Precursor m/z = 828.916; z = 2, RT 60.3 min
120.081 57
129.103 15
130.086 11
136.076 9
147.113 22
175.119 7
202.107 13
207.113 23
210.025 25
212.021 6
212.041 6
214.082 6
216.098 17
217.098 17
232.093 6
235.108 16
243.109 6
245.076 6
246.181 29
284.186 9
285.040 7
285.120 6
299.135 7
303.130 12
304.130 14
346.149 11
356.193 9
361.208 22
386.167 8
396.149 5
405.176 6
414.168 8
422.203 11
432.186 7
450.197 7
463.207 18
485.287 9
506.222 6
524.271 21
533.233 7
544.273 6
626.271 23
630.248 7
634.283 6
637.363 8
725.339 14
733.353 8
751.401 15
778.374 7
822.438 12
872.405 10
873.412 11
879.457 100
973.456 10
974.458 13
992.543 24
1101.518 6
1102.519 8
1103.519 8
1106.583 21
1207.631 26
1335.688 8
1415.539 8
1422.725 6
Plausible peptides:
- FSSGATNIGANLYDVK, 0.99
Monoisotopic mass: 1655.8155 Da
Cleavages seen: 12 of 15
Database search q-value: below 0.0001
Source protein: Photosystem II stability/assembly factor HCF136 (HCF, D7FML1)
Position in protein: 385-400
Protein's organism: Ectocarpus siliculosus
Order not fixed by the main ion series: F1-S2, G4-A5, N11-L12
Peak annotations: {"immonium F": 120.081, "y1-18": 129.103, "y1-17": 130.086, "immonium Y": 136.076, "y1": 147.113, "a2": 207.113, "int(SSG-18)": 214.082, "int(TN)": 216.098, "b2-18": 217.098, "int(SSG)": 232.093, "b2": 235.108, "int(GAN)": 243.109, "y2": 246.181, "int(SSGA)": 303.130, "b3-18": 304.130, "int(NIGA)": 356.193, "y3": 361.208, "a5": 422.203, "b5-18": 432.186, "b5": 450.197, "int(NLYD)": 506.222, "y4": 524.271, "b6-18": 533.233, "y6": 751.401, "b8": 778.374, "y7": 822.438, "y8": 879.457, "y9": 992.543, "y10": 1106.583, "y11": 1207.631, "y13": 1335.688, "y14": 1422.725}

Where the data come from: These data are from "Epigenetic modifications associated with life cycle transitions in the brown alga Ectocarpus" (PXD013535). Sample source (organism): Ectocarpus siliculosus. Proteins were subjected to digestion with trypsin. Instrument and fragmentation method: Q Exactive HF-X, HCD.